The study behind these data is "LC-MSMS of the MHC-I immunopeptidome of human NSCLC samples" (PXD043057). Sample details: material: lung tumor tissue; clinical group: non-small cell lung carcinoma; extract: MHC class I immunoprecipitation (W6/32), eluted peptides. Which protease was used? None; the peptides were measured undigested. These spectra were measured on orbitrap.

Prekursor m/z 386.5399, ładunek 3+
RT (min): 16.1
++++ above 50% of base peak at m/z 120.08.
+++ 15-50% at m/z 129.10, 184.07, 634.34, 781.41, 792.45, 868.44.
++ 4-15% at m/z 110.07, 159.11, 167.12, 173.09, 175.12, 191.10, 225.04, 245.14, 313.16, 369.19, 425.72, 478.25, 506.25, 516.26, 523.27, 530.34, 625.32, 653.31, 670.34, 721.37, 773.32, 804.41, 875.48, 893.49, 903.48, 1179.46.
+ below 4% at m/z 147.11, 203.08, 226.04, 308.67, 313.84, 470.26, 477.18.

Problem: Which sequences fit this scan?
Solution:
1. FPRDHKSVTA	99%

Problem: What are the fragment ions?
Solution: 191.10 = y2, 516.26 = b4, 653.31 = b5, 781.41 = b6, 868.44 = b7, 173.09 = y2-H2O, 425.72 = b7-H2O^2, 625.32 = a5, 369.19 = PRD internal, 506.25 = PRDH internal, 634.34 = PRDHK internal, 721.37 = PRDHKS internal, 110.07 = immonium H, 120.08 = immonium F

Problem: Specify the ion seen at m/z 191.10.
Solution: The peak at m/z 191.10 is y2: the last 2 residues (TA), charge 1+.

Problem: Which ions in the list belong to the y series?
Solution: y2.